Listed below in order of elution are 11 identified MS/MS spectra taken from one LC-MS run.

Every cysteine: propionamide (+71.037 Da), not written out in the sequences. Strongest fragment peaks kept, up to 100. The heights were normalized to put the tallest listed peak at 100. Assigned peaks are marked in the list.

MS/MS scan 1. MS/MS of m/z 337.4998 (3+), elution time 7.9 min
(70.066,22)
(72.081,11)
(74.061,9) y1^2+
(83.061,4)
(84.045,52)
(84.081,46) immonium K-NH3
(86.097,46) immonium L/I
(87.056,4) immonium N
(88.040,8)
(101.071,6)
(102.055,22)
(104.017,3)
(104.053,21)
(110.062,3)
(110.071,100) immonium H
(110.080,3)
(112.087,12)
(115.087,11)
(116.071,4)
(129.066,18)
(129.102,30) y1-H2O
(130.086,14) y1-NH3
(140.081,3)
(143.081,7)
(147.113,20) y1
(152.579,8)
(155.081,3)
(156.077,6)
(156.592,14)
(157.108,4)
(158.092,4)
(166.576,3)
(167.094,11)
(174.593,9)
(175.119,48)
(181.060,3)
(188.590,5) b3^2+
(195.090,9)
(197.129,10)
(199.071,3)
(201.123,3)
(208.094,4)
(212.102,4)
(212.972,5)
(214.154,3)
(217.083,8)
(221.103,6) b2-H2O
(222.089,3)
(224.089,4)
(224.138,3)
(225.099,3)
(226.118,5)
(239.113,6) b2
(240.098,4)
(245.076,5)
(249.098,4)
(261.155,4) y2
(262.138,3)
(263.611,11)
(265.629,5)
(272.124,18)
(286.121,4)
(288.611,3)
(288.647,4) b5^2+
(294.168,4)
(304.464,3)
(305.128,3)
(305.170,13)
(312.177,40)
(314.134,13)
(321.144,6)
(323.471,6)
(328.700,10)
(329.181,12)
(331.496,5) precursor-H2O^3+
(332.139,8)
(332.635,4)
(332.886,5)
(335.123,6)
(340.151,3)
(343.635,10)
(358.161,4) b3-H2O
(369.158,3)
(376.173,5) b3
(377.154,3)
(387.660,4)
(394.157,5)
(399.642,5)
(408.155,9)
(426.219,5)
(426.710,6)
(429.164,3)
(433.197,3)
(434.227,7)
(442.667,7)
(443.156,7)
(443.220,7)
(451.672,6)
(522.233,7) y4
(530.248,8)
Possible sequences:
1) HTHLSCNK - 0.95
Protein: Complement factor I (CFI, A0A3Q1MIF4)

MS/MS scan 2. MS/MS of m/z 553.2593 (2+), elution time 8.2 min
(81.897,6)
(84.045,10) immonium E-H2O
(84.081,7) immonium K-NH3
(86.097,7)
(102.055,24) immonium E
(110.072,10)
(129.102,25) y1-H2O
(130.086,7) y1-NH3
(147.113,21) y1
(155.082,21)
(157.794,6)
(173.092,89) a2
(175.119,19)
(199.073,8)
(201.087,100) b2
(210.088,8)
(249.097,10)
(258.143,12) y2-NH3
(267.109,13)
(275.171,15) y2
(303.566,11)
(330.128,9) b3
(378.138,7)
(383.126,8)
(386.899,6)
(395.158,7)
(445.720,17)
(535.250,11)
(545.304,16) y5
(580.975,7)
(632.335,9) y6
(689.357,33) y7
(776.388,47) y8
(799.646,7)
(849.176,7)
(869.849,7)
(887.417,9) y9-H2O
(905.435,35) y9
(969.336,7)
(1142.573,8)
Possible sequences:
1) AEESGSGNVQK - 0.99
Protein: Mitochondrial carrier homolog 2 (MTCH2, Q9N285)

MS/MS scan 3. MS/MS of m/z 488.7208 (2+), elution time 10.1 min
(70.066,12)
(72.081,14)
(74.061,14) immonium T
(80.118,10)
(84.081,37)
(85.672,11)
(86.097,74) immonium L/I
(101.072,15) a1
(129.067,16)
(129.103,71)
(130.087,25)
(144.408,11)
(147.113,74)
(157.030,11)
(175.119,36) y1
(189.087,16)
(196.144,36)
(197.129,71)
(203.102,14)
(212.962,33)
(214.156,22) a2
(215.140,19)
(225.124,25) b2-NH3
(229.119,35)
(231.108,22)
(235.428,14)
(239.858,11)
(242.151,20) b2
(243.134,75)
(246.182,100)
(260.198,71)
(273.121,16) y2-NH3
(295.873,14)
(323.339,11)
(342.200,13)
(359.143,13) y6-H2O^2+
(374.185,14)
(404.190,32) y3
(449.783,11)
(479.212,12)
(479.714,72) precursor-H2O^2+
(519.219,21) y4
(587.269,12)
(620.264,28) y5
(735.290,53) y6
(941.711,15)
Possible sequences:
1) QIDTDNDR - 0.99
Protein: peptidylprolyl isomerase (FKBP7, F6RD06)

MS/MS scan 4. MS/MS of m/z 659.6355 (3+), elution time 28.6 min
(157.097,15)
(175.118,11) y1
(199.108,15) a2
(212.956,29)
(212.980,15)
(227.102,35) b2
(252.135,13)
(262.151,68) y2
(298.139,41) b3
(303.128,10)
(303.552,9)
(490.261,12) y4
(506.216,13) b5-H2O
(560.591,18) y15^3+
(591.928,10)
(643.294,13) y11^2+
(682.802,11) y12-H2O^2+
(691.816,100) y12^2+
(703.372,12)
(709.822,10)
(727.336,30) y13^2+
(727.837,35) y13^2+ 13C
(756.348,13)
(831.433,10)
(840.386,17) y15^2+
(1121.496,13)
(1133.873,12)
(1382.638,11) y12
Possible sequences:
1) EPAPEAPGESQQHELDSR - 0.90
Protein: Signal transducer and activator of transcription (STAT2, E1B8Z4)

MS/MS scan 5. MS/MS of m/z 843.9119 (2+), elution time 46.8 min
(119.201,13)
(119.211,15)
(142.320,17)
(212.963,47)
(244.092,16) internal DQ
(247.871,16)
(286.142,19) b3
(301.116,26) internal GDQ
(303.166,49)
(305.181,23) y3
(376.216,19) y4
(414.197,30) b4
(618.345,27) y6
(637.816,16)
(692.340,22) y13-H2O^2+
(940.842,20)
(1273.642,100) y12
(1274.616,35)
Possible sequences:
1) LGDQPDENTVIEAASK - 0.90

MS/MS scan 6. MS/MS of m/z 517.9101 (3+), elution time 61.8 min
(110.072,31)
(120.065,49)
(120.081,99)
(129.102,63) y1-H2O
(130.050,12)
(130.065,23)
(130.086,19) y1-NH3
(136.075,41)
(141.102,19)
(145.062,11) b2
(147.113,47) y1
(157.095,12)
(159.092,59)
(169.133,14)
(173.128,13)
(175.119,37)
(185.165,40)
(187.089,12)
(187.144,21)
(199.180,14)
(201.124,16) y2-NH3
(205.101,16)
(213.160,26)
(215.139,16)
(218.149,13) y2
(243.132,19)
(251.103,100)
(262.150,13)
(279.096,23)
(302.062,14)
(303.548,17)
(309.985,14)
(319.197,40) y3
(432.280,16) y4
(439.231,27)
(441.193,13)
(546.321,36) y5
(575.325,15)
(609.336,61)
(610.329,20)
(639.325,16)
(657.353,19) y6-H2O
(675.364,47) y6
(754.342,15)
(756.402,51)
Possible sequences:
1) GSTMEEELENITAK - 0.99
Protein: Cytosolic phospholipase A2 (PLA2G4A, A4IFJ5)

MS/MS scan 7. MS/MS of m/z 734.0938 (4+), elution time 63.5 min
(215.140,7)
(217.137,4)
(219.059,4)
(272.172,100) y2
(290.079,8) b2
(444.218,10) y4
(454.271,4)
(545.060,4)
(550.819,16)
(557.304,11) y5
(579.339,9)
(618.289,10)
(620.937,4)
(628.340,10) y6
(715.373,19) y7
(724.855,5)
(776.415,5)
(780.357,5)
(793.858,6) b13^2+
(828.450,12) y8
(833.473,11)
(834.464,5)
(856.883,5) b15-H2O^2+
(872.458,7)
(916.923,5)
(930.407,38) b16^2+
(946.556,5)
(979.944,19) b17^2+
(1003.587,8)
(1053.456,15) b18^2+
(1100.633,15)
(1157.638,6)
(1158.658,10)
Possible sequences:
1) CDLSYLHTSHCLASGEVM[+15.9949]ISALGDPR - 0.90
Protein: Methanethiol oxidase (SELENBP1, Q2KJ32)

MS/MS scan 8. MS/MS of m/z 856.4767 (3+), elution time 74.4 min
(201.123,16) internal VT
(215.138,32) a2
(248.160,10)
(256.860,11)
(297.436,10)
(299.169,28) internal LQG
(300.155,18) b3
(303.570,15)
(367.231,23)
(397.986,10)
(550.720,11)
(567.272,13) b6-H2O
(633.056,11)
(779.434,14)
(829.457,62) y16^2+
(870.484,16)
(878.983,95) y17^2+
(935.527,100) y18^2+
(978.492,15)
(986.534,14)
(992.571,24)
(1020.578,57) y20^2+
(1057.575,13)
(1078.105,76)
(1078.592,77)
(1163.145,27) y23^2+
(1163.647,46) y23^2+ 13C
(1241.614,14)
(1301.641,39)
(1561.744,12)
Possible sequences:
1) ELGIDGLIVTNSTVSRPASLQGALR - 0.90
Protein: Dihydroorotate dehydrogenase (quinone), mitochondrial (DHODH, Q5E9W3)

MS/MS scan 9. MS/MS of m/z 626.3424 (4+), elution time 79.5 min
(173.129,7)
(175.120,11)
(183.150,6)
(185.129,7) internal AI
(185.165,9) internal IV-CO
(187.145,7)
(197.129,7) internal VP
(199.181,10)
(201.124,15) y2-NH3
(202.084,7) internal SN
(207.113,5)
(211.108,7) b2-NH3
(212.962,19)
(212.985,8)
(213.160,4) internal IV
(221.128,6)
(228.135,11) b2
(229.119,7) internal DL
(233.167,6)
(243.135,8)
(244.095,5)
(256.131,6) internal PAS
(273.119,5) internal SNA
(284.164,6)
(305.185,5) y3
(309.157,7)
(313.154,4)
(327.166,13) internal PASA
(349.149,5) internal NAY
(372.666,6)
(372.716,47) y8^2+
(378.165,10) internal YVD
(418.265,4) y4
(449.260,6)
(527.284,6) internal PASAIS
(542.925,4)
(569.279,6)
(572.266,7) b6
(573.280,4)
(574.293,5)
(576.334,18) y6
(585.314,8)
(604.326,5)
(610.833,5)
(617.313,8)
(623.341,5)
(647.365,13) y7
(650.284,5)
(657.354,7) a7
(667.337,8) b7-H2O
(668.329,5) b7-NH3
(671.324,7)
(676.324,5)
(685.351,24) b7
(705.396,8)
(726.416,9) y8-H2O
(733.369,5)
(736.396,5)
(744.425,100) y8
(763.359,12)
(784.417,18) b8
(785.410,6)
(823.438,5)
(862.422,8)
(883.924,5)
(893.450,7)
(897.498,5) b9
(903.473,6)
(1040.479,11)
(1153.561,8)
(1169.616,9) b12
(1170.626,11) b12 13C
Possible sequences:
1) VQETGGIVISNAYVDLVPASAISAK - 0.90

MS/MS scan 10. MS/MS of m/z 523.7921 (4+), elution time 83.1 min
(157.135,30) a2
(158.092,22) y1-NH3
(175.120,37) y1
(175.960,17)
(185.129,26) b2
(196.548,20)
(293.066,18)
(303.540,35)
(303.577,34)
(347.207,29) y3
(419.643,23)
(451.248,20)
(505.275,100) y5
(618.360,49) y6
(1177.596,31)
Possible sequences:
1) ALLADIAEHGEALGILSATAR - 0.90
Protein: Protein amnionless (AMN, F1MQD9)

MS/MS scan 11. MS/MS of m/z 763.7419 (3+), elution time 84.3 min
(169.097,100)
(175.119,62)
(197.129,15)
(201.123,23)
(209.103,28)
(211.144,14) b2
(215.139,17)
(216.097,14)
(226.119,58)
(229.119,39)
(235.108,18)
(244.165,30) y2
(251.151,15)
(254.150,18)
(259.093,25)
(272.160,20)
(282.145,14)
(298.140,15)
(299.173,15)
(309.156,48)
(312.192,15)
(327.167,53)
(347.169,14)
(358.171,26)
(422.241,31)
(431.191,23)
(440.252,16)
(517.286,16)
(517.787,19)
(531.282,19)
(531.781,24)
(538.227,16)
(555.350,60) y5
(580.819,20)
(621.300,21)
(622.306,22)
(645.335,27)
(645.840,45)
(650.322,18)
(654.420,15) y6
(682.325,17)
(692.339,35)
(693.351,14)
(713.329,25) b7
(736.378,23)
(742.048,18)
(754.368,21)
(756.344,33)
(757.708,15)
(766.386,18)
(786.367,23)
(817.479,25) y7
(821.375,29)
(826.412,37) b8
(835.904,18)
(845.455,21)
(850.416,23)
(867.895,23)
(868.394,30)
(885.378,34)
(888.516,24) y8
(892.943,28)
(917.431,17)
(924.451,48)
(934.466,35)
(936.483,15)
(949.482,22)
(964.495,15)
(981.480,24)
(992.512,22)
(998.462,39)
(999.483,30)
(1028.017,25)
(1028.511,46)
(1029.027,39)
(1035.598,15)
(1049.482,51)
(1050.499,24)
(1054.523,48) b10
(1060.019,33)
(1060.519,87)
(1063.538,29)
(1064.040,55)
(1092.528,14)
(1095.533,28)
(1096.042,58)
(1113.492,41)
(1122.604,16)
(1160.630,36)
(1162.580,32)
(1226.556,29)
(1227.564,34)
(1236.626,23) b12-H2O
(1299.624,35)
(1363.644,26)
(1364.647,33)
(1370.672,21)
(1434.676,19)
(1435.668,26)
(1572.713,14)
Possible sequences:
1) IPMGQDALLDLSFAYVPLTPK - 0.90
Protein: TAP binding protein (TAPBP, A0AAA9SIH1)

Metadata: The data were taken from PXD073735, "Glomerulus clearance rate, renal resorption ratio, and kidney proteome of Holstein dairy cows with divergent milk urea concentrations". The sample analysed here came from Bos taurus. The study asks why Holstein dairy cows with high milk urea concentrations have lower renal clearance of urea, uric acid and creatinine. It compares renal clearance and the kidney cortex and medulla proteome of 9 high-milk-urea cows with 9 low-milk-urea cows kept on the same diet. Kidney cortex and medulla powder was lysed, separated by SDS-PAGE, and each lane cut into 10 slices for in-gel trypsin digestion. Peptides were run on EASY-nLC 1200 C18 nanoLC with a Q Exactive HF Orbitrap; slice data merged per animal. Conditions of this sample: strain: German Holstein; material: kidney cortex and medulla; medium: total mixed ration, 15% crude protein. Proteolysis: trypsin. The instrument in this experiment was Q Exactive HF.